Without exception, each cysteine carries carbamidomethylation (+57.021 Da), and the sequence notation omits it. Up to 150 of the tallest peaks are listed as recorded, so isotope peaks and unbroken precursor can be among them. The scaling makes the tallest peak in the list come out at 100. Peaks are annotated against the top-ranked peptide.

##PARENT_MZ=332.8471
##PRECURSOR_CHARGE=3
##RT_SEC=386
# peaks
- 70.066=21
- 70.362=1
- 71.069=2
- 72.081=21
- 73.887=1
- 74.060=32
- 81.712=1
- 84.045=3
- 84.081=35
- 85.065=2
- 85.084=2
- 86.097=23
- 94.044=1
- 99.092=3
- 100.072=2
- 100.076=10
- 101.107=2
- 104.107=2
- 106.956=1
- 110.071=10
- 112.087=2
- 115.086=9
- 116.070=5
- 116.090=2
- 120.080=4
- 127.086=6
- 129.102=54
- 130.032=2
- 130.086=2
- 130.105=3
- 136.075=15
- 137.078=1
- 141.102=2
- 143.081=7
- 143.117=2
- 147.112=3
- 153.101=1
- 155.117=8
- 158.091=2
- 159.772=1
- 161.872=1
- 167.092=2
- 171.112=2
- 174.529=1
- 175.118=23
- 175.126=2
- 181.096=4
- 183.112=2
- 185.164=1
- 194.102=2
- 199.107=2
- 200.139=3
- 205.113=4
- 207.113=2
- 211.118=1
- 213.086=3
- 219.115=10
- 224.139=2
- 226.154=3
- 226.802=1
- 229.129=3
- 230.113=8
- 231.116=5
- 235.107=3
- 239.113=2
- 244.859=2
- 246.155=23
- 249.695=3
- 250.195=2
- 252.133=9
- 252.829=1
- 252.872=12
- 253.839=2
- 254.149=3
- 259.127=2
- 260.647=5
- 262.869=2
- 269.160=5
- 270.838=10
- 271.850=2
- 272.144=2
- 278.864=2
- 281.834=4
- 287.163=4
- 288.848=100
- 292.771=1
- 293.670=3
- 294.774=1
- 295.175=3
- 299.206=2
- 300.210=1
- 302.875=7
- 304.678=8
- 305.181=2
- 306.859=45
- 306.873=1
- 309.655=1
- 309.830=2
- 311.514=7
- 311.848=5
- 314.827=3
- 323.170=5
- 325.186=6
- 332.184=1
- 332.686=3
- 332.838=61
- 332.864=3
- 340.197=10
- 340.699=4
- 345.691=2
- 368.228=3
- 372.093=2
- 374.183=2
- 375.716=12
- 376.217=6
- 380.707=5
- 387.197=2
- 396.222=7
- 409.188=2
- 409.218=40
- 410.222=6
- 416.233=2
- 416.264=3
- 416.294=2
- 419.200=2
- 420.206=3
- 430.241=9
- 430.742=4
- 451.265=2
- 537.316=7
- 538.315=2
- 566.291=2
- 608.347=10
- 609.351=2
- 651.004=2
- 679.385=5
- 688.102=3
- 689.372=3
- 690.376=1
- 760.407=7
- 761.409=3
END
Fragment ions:
175.118	y1 +R
246.155	y2 +A
409.218	y3 +Y
205.113	y3++
537.316	y4 +K
269.160	y4++
608.347	y5 +A
304.678	y5++
679.385	y6 +A
340.197	y6++
375.716	y7++ +A
158.091	y1-NH3
229.129	y2-NH3
260.647	y4-NH3++
183.112	b2-CH4SO
254.149	b3-CH4SO
325.186	b4-CH4SO
396.222	b5-CH4SO
219.115	a2
311.514	precursor-CH4SO+++
72.081	immonium V
84.081	immonium K-NH3
101.107	immonium K
112.087	immonium R-NH3
136.075	immonium Y
85.084	immonium K-NH3 iso1
137.078	immonium Y iso1
305.181	y5++ iso1
311.848	precursor-CH4SO+++ iso1
340.699	y6++ iso1
376.217	y7++ iso1
410.222	y3 iso1
538.315	y4 iso1
609.351	y5 iso1
Peptide: M(ox)VAAAKYAR
P(correct): 0.99
Modifications: oxidation on M1 | Chemical formula: C43H73N13O12S | Calculated monoisotopic mass: 995.5222 Da | Error: -2.8 ppm | Intensity explained: 31% | Observed mass: 995.519 Da

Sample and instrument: The sample comes from Mus musculus. Sample conditions: genotype: wild type; treatment: anti-MCCA antibody pull-down. Digestion enzyme: trypsin. Fragmentation by HCD; spectra measured on Q Exactive.